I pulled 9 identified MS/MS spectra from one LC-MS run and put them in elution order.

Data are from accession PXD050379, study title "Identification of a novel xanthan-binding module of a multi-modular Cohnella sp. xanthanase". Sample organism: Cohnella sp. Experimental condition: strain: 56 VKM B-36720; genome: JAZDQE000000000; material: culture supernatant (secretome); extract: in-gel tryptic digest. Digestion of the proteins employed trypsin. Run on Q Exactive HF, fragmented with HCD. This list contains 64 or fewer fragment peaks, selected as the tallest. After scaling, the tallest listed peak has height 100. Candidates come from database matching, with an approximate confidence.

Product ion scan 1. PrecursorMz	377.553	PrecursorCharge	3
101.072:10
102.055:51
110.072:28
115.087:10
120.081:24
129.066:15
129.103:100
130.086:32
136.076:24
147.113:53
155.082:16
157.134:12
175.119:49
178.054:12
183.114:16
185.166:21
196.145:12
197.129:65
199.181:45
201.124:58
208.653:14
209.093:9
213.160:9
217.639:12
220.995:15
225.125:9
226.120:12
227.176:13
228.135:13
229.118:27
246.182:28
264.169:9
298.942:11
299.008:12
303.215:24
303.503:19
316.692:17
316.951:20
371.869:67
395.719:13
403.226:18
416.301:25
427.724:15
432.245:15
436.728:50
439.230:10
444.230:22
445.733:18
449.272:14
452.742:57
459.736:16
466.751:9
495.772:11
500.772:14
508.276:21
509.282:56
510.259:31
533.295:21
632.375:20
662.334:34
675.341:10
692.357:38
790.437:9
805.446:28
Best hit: LLNKETGEVK
Probability: 0.99
Residues the ladder does not order: G7-E8
Fragment assignments: 102.055 = E immonium, 129.103 = y1-H2O, 130.086 = y1-NH3, 147.113 = y1, 199.181 = a2, 227.176 = b2, 246.182 = y2, 395.719 = y7 2+, 432.245 = y4, 444.230 = y8-NH3 2+, 452.742 = y8 2+, 500.772 = y9-NH3 2+, 509.282 = y9 2+, 533.295 = y5, 662.334 = y6, 790.437 = y7

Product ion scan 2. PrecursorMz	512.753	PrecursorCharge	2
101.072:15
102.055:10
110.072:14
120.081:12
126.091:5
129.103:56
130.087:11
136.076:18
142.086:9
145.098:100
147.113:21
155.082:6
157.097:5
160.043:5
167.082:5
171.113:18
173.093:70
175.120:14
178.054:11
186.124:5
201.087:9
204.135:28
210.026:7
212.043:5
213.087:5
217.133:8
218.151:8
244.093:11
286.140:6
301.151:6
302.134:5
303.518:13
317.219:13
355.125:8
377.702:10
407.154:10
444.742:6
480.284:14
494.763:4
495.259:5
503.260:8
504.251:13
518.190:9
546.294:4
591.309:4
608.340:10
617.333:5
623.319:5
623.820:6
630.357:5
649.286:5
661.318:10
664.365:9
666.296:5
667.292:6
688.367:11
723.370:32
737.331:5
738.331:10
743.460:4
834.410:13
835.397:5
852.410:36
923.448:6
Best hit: TAEDQYIGK
Probability: 0.99
Source protein: Phage tail sheath family protein (KB449_26455, A0ABT6TP64) | Residues the ladder does not order: none
Fragment assignments: 101.072 = Q immonium, 102.055 = E immonium, 129.103 = y1-H2O, 130.087 = y1-NH3, 136.076 = Y immonium, 145.098 = a2, 147.113 = y1, 155.082 = b2-H2O, 171.113 = internal IG, 173.093 = b2, 186.124 = y2-H2O, 201.087 = internal AE, 204.135 = y2, 244.093 = internal DQ, 302.134 = b3, 317.219 = y3, 407.154 = internal DQY, 480.284 = y4, 591.309 = y5-NH3, 608.340 = y5, 723.370 = y6, 852.410 = y7, 923.448 = y8

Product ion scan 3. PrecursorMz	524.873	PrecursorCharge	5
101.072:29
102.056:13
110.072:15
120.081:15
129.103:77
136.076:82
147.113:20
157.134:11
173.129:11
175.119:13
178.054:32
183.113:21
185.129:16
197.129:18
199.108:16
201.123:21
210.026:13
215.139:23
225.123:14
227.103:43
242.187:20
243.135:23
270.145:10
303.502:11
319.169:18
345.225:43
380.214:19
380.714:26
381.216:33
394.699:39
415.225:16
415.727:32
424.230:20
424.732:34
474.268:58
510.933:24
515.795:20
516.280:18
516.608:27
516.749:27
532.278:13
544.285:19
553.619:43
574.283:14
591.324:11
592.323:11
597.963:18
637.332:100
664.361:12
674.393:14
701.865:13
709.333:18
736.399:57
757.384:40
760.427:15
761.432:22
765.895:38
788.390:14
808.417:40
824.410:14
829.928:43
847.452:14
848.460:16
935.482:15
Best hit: LKVYAGAEHPHQAQQPEVYELRG
Probability: 0.90
Source protein: Large ribosomal subunit protein uL13 (rplM, A0ABT6T9B7) | Residues the ladder does not order: L1-K2, V3-A13, P16-E17, L21-G23
Fragment assignments: 101.072 = Q immonium, 102.056 = E immonium, 110.072 = H immonium, 136.076 = Y immonium, 242.187 = b2, 319.169 = y5 2+, 345.225 = y3, 474.268 = y4, 510.933 = b14 3+, 553.619 = b15 3+, 637.332 = y5, 701.865 = b13 2+, 736.399 = y6, 757.384 = b14-NH3 2+, 765.895 = b14 2+, 829.928 = b15 2+

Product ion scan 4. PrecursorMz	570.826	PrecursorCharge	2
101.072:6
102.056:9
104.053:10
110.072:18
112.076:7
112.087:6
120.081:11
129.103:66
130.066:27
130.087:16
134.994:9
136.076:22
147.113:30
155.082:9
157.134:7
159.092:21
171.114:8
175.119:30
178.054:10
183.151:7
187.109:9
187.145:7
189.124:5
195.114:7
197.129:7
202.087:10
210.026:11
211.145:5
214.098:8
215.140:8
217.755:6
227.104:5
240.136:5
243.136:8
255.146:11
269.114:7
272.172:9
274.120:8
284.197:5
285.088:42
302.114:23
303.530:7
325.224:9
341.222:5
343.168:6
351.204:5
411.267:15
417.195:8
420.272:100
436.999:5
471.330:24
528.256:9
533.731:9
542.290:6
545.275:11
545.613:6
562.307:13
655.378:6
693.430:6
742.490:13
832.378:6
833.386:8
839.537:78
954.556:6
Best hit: WDPGTIPVKK
Probability: 0.99
Source protein: Cupredoxin domain-containing protein (KB449_21580, A0ABT6TL42) | Residues the ladder does not order: G4-I6, P7-K9
Fragment assignments: 129.103 = y1-H2O, 130.087 = y1-NH3, 147.113 = y1, 159.092 = W immonium, 274.120 = a2, 284.197 = y5-NH3 2+, 302.114 = b2, 325.224 = internal PVK, 411.267 = y8-H2O 2+, 420.272 = y8 2+, 471.330 = y4, 562.307 = precursor-NH3 2+, 742.490 = y7, 839.537 = y8, 954.556 = y9

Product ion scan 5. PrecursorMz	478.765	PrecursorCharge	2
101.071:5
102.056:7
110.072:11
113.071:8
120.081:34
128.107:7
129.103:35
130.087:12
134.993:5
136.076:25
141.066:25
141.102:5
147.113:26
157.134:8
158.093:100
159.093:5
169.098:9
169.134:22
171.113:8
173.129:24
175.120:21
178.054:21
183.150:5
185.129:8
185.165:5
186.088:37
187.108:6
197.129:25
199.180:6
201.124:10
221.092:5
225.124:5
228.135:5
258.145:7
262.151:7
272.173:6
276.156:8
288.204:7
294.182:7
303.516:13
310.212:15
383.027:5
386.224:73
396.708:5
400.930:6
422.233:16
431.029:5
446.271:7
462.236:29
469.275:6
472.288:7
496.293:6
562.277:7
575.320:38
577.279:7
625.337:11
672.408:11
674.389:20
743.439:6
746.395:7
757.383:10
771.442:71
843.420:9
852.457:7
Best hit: NAPVIWEK
Probability: 0.99
Source protein: Uronate isomerase (uxaC, A0ABT6TUR9) | Residues the ladder does not order: N1-A2
Fragment assignments: 102.056 = E immonium, 129.103 = y1-H2O, 130.087 = y1-NH3, 141.102 = internal AP-CO, 147.113 = y1, 158.093 = a2, 159.093 = W immonium, 169.098 = internal AP, 169.134 = internal PV-CO, 186.088 = b2, 197.129 = internal PV, 258.145 = y2-H2O, 276.156 = y2, 310.212 = internal PVI, 386.224 = y6 2+, 462.236 = y3, 496.293 = internal PVIW, 575.320 = y4, 625.337 = internal PVIWE, 674.389 = y5, 771.442 = y6

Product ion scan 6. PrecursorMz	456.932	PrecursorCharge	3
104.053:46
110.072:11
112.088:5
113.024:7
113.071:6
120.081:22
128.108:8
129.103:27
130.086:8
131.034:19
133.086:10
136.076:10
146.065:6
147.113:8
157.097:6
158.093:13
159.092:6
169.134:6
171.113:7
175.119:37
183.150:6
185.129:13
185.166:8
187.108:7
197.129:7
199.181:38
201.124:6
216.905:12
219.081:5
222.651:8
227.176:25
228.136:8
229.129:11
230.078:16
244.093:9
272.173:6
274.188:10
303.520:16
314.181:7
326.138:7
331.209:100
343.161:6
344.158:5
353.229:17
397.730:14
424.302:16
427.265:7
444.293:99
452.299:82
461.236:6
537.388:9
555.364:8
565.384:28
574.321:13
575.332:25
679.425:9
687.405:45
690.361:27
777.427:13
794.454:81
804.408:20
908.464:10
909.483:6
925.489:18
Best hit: RPVVINDMIGVR
Probability: 0.99
Residues the ladder does not order: R1-V3
Fragment assignments: 104.053 = M immonium, 112.088 = R-NH3 immonium, 129.103 = internal GV-CO, 157.097 = internal GV, 158.093 = y1-NH3, 169.134 = internal PV-CO, 171.113 = internal IG, 175.119 = y1, 197.129 = internal PV, 222.651 = y4 2+, 228.136 = internal IN, 230.078 = internal ND, 274.188 = y2, 314.181 = y3-NH3, 331.209 = y3, 343.161 = internal IND, 353.229 = b3, 397.730 = b7 2+, 424.302 = a4, 427.265 = y4-NH3, 444.293 = y4, 452.299 = b4, 537.388 = a5, 565.384 = b5, 575.332 = y5, 679.425 = b6, 690.361 = y6, 777.427 = b7-NH3, 794.454 = b7, 804.408 = y7, 908.464 = b8-NH3, 925.489 = b8

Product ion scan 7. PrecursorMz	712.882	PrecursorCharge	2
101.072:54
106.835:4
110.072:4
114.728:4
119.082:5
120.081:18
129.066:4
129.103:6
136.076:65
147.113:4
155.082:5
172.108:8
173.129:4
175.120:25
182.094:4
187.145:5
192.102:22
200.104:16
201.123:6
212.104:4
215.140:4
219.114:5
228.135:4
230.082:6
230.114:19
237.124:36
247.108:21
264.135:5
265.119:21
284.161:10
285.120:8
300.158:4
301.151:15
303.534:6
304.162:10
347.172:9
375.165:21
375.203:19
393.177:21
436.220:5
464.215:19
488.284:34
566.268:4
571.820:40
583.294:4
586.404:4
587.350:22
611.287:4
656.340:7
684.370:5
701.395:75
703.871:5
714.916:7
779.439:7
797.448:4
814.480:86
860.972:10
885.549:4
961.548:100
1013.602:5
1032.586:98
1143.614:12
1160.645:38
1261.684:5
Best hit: YTQAFLNVLAER
Probability: 0.99
Source protein: DUF1641 domain-containing protein (KB449_34310, A0ABT6TTK9) | Residues the ladder does not order: none
Fragment assignments: 101.072 = Q immonium, 120.081 = F immonium, 136.076 = Y immonium, 172.108 = internal QA-CO, 175.120 = y1, 200.104 = internal QA, 212.104 = internal TQ-H2O, 219.114 = internal AF, 228.135 = internal LN, 230.114 = internal TQ, 237.124 = a2, 247.108 = b2-H2O, 265.119 = b2, 301.151 = internal TQA, 304.162 = y2, 347.172 = internal QAF, 375.165 = b3-H2O, 375.203 = y3, 393.177 = b3, 436.220 = a4, 464.215 = b4, 488.284 = y4, 571.820 = y10-H2O 2+, 587.350 = y5, 611.287 = b5, 684.370 = y6-NH3, 701.395 = y6, 703.871 = precursor-H2O 2+, 797.448 = y7-NH3, 814.480 = y7, 961.548 = y8, 1032.586 = y9, 1143.614 = y10-NH3, 1160.645 = y10, 1261.684 = y11

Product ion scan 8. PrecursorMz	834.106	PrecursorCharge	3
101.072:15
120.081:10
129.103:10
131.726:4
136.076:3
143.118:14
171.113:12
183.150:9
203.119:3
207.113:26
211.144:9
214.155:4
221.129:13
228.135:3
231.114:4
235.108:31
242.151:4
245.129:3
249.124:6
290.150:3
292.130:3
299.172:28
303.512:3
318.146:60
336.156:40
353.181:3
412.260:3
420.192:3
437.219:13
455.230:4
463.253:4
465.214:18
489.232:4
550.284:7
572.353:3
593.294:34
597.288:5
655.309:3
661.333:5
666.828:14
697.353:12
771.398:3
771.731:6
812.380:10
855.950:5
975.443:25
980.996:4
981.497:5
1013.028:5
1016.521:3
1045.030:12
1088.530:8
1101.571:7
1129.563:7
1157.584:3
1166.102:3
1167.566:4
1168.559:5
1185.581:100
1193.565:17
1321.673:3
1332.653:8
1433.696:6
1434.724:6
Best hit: AVQLGASYYILKPFDM(ox)DVLANR
Probability: 0.90
Residues the ladder does not order: A1-V2, S7-Y8, Y9-L11, P13-D17, V18-R22
Fragment assignments: 101.072 = Q immonium, 120.081 = F immonium, 136.076 = Y immonium, 143.118 = a2, 171.113 = b2, 299.172 = b3, 412.260 = b4, 572.353 = y5, 597.288 = y10 2+, 661.333 = y11 2+, 855.950 = y14 2+, 980.996 = y16 2+, 981.497 = y16 2+ M+1, 1013.028 = y18-CH4SO 2+, 1016.521 = y17 2+, 1045.030 = y18 2+, 1101.571 = y19 2+, 1129.563 = y10-CH4SO, 1193.565 = y10, 1321.673 = y11

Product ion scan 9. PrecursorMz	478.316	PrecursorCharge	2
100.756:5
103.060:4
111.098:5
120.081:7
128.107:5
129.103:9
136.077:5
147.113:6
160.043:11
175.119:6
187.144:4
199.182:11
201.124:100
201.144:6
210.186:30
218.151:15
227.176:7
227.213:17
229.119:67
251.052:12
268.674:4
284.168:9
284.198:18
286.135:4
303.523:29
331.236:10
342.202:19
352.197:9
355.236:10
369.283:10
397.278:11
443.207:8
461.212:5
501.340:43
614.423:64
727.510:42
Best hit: DLILGLIAK
Probability: 0.99
Source protein: 3-isopropylmalate dehydratase large subunit (leuC, A0ABT6TGW5) | Residues the ladder does not order: D1-L2, G5-L6
Fragment assignments: 129.103 = y1-H2O, 147.113 = y1, 199.182 = internal LI-CO, 201.124 = a2, 218.151 = y2, 227.176 = internal LI, 229.119 = b2, 284.198 = internal ILG, 331.236 = y3, 342.202 = b3, 355.236 = internal GLIA, 501.340 = y5, 614.423 = y6, 727.510 = y7